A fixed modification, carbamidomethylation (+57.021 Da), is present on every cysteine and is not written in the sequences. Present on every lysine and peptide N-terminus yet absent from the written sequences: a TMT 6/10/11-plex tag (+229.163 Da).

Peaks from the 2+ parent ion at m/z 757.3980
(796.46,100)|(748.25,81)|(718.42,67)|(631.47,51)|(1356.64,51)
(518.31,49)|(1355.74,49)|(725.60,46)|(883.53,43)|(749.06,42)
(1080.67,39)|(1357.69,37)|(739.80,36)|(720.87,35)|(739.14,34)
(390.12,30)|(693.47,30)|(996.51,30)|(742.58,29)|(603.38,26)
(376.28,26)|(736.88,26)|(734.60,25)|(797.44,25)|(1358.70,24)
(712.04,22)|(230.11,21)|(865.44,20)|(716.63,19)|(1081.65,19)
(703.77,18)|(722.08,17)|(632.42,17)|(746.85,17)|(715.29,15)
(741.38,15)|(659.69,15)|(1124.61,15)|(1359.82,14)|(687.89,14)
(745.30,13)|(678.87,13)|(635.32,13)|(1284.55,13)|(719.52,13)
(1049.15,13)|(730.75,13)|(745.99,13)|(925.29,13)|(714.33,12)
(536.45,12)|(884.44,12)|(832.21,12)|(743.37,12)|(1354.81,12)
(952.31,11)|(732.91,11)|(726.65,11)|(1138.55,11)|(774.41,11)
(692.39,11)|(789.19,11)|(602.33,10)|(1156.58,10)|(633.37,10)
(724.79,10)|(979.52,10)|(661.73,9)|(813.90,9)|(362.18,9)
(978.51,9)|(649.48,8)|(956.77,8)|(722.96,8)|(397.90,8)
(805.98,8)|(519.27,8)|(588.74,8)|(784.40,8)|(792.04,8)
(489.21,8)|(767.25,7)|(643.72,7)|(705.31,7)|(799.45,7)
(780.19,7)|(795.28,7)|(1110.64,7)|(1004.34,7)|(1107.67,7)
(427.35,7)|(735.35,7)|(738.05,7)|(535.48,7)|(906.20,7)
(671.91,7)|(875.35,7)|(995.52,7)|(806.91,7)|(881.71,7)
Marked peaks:
- a1, 362.18
- y1, 376.28
- b1, 390.12
- b2, 518.31
- y2, 536.45
- a3, 603.38
- b3, 631.47
- b3 isotope, 632.42
- b4, 718.42
- b4 isotope, 719.52
- precursor-H2O++, 748.25
- y4, 796.46
- y5-H2O, 865.44
- y5, 883.53
- y5 isotope, 884.44
- b6, 978.51
- y6-NH3, 979.52
- y6, 996.51
- y7-NH3, 1107.67
- a7, 1110.64
- y7, 1124.61
- b7, 1138.55
Best match: CQLSPYCK
Match probability: 0.99
Modifications: only the fixed ones
Calculated mass: 1512.7835 Da
Bond coverage: 6 of 7
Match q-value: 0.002
Source protein: Protocadherin Fat 1 (FAT1, Q14517)
Organism: Homo sapiens
Stretches of unproven order: P5-Y6

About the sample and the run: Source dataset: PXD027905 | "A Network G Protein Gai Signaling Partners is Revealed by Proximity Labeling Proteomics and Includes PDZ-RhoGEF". The sample was obtained from Homo sapiens. Protease used: trypsin. The mass spectrometer used was Orbitrap Fusion, with CID as the fragmentation method. The fragment scans are low resolution (about ±0.5 m/z).